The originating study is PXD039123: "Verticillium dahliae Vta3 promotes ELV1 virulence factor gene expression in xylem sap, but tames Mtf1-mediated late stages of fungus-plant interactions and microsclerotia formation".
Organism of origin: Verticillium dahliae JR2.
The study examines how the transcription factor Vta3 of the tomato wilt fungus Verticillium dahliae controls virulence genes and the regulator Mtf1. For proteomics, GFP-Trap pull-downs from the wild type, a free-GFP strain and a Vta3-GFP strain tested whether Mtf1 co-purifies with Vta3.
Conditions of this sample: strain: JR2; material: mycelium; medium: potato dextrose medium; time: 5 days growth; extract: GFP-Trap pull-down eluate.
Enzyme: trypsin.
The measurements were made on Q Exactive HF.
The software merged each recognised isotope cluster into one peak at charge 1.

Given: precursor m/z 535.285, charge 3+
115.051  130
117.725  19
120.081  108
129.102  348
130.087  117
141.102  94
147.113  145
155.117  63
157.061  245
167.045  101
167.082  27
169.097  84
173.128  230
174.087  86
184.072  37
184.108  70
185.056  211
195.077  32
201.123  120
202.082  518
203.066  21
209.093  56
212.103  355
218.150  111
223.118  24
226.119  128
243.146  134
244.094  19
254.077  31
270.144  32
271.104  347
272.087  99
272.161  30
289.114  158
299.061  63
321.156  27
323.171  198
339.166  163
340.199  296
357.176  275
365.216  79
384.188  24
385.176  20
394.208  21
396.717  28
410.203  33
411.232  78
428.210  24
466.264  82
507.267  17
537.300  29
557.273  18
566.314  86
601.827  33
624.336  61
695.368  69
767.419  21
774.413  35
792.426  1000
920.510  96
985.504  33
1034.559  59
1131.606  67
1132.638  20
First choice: SNSIAPNKPASATFAK (confidence 99%)
Elemental formula: C70H114N20O23
Monoisotopic mass: 1602.8366 Da
Backbone bonds with an ion: 14 of 15
Peak annotations:
- 792.43: y8
- 202.08: b2
- 212.10: internal PN
- 129.10: y1-H2O
- 271.10: b3-H2O
- 340.20: internal PNK
- 185.06: b2-NH3
- 289.11: b3
- 147.11: y1
- 243.15: internal NK
- 201.12: y2-NH3
- 130.09: y1-NH3
- 218.15: y2
- 120.08: immonium F
- 272.09: b3-NH3
- 920.51: y9
- 141.10: internal AP-CO
- 566.31: y11 2+
- 174.09: a2
- 169.10: internal AP
- 466.26: y4
- 365.22: y3
- 411.23: internal APNK
- 184.11: internal PN-CO
- 695.37: y7
- 1131.61: y11
- 624.34: y6
- 1034.56: y10
- 184.07: b2-H2O
- 774.41: y8-H2O
- 601.83: y12 2+
- 272.16: internal SIA
- 537.30: y5
- 396.72: y8 2+
- 384.19: b4-H2O
- 428.21: internal PASAT
- 385.18: b4-NH3